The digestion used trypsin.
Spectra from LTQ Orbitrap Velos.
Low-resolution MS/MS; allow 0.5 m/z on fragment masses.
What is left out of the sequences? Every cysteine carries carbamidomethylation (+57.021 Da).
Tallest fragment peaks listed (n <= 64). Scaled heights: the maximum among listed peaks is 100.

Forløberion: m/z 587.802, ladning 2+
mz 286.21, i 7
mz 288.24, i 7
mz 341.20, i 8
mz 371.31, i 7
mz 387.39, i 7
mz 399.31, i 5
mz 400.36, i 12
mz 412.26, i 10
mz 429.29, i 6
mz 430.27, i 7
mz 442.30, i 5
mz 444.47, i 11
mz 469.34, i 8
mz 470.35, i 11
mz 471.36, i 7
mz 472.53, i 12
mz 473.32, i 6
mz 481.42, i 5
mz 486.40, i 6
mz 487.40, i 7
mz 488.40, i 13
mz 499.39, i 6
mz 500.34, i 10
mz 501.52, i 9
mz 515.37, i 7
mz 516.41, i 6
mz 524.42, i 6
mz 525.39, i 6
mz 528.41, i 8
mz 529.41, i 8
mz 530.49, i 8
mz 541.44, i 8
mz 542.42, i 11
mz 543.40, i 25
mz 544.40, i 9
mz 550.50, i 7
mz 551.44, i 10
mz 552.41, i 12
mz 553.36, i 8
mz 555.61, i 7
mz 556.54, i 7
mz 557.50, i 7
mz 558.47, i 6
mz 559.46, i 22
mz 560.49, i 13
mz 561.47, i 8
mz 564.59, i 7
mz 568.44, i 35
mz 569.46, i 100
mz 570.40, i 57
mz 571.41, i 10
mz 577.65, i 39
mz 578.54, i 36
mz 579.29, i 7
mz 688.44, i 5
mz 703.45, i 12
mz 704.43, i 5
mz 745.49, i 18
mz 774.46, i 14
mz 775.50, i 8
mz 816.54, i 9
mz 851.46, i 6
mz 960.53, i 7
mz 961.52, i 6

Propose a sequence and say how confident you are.
1. ETQAGEATVIR, probability 0.99

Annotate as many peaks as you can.
288.24 (y2) | 387.39 (y3) | 488.40 (y4) | 559.46 (y5) | 688.44 (y6) | 745.49 (y7) | 816.54 (y8) | 430.27 (b4) | 487.40 (b5) | 541.44 (y5-H2O) | 542.42 (y5-NH3) | 341.20 (b3-H2O) | 412.26 (b4-H2O) | 469.34 (b5-H2O) | 470.35 (b5-NH3 or y4-H2O)